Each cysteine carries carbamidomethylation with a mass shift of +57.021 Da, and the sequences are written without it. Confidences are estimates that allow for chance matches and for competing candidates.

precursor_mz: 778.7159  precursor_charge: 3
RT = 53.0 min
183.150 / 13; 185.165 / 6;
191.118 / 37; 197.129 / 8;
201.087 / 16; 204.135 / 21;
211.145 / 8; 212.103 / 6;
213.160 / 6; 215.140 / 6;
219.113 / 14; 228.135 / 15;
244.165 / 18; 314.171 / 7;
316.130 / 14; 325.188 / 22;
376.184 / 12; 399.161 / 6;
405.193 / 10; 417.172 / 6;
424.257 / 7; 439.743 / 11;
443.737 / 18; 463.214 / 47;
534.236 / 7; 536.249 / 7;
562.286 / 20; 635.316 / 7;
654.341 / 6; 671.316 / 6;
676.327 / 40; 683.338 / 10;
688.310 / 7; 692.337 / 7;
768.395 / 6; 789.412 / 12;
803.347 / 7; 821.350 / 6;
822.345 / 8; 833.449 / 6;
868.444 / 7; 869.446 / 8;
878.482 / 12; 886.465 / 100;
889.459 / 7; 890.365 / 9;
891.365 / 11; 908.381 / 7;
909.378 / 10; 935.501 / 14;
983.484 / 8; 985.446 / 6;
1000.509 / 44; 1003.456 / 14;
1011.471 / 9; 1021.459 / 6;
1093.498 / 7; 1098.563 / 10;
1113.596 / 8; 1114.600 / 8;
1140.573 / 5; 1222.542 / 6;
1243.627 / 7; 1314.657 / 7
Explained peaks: 204.135 = y2 +GK, 376.184 = y4 +GD, 463.214 = y5 +S, 562.286 = y6 +V, 676.327 = y7 +N, 789.412 = y8 +L, 886.465 = y9 +P, 443.737 = y9 2+, 1000.509 = y10 +N, 1113.596 = y11 +I, 219.113 = b2 +AF, 405.193 = b3 +W, 534.236 = b4 +E, 821.350 = b7 +TDA, 908.381 = b8 +S, 1021.459 = b9 +L, 869.446 = y9-NH3, 983.484 = y10-NH3, 890.365 = b8-H2O, 1003.456 = b9-H2O, 191.118 = a2, 183.150 = int(PL-CO), 201.087 = int(AE), 211.145 = int(PL), 212.103 = int(NP), 228.135 = int(IN), 314.171 = int(LAE), 316.130 = int(WE), 325.188 = int(INP), 424.257 = int(PLNV), 1114.600 = y11 M+1
Candidates, best first:
  AFWETDASLAEINPLNVSGDGK 99%
Modified residues: none; Elemental formula: C103H156N26O36; Theoretical neutral mass: 2333.1176 Da; Mass error: +3.6 ppm; Explained intensity: 68%

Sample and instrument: The sample material stems from Burkholderia sp. H5.7(2011). Conditions of this sample: strain: SRS-46; genome: SAMN08567954; material: cells; treatment: untreated (no uranium); dose: 0 µM uranium; time: 1 day; medium: 4 M medium with 0.04% yeast extract. Digestion was done with trypsin. Source instrument: Q Exactive.